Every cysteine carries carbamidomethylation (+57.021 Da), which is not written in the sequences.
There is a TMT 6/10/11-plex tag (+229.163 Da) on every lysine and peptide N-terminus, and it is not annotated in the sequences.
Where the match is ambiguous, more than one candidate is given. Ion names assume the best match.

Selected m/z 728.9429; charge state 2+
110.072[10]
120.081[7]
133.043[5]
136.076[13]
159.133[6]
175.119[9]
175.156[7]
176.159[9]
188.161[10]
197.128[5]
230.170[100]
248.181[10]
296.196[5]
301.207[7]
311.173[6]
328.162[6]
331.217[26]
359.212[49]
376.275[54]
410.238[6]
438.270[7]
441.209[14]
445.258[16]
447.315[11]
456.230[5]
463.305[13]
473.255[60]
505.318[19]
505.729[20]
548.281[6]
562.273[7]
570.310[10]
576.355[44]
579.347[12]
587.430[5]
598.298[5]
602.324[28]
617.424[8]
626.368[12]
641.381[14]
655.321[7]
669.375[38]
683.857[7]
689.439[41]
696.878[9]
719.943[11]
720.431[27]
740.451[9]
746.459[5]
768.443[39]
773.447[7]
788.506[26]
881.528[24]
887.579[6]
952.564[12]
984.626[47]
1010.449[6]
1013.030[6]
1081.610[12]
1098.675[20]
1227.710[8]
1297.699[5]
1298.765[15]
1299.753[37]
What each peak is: y1 +K 376.275 | y2 +E 505.318 | y3 +A 576.355 | y4 +I 689.439 | y5 +V 788.506 | y6 +V 887.579 | y7 +P 984.626 | y8 +N 1098.675 | b1 +E 359.212 | b2 +N 473.255 | b3 +P 570.310 | b4 +V 669.375 | b5 +V 768.443 | b6 +I 881.528 | b7 +A 952.564 | b8 +E 1081.610 | b2-NH3 456.230 | a1 331.217 | a2 445.258 | a4 641.381 | a5 740.451 | prec-NH3++ 720.431 | int PV 197.128 | int PVV 296.196 | int NPV 311.173 | int NPVV 410.238 | cleaved tag 230.170
Sequence: ENPVVIAEK (99%)
Modified residues: only the fixed ones
Molecular formula: C60[13C]8H115N13[15N]2O19
Calculated mass: 1455.8703 Da
Bond coverage: 8 of 8
Organism: Gallus gallus
Neutral mass: 1455.871 Da
Stretches of unproven order: none

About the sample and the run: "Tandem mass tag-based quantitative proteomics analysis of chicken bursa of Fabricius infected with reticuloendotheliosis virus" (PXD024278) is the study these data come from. This sample is of Gallus gallus origin. Digestion: trypsin. MS2 spectra: HCD, acquired on Q Exactive Plus.